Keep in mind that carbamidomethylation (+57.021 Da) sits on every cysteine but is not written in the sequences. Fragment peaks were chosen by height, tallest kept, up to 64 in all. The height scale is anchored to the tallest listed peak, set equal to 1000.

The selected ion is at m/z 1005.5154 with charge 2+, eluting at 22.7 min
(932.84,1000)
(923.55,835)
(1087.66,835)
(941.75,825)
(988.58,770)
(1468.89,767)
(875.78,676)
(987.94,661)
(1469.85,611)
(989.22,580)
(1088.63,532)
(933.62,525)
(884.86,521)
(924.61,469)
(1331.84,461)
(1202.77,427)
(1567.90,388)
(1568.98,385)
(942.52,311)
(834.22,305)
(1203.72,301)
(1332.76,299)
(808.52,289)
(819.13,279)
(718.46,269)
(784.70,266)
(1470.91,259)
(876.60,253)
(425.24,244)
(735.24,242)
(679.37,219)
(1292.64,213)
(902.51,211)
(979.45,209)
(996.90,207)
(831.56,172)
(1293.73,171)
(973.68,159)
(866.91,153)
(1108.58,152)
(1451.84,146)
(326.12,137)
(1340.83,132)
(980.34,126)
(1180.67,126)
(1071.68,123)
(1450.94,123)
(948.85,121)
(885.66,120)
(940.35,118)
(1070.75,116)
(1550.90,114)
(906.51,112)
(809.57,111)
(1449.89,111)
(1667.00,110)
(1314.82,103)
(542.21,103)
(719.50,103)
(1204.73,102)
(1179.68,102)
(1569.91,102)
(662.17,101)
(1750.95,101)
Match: NQTVVHEDNAAIRGMINK
P(correct): 0.99
Molecular formula: C83H140N28O28S | Monoisotopic mass: 2009.0113 Da | Precursor mass error: +2.5 ppm | Backbone bonds with an ion: 14 of 17 | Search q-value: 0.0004 | Precursor neutral mass: 2009.016 Da | Cleavage: one end was not made by the enzyme
Peak identities:
* 326.12 = b_3-H2O
* 425.24 = b_4-H2O
* 679.37 = b_6
* 718.46 = y_6
* 719.50 = y_6 M+1
* 735.24 = y_13^2
* 784.70 = y_14^2
* 808.52 = b_7
* 809.57 = b_7 M+1
* 819.13 = b_15^2
* 831.56 = y_7
* 834.22 = y_15^2
* 875.78 = b_16^2 or y_16-H2O^2
* 884.86 = y_16^2
* 902.51 = y_8
* 906.51 = b_8-NH3
* 923.55 = b_8
* 924.61 = b_8 M+1
* 932.84 = b_17^2
* 948.85 = y_17^2
* 973.68 = y_9
* 996.90 = parent-H2O^2
* 1070.75 = y_10-NH3
* 1087.66 = y_10
* 1088.63 = y_10 M+1
* 1108.58 = b_10
* 1179.68 = b_11
* 1202.77 = y_11
* 1203.72 = y_11 M+1
* 1292.64 = b_12
* 1293.73 = b_12 M+1
* 1314.82 = y_12-NH3
* 1331.84 = y_12
* 1332.76 = y_12 M+1
* 1451.84 = y_13-NH3
* 1468.89 = y_13
* 1469.85 = y_13 M+1
* 1550.90 = y_14-NH3
* 1567.90 = y_14
* 1568.98 = y_14 M+1
* 1667.00 = y_15
* 1750.95 = y_16-NH3

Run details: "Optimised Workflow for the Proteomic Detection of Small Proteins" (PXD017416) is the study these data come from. The sample originates from Bacillus subtilis subsp. subtilis str. 168. Sample conditions: strain: 168 trp+; material: cells (intracellular proteins); extract: Lys-C digest; method: LTQ Orbitrap Elite, CID. Spectra were acquired by CID fragmentation. Low-resolution MS/MS; allow 0.5 m/z on fragment masses.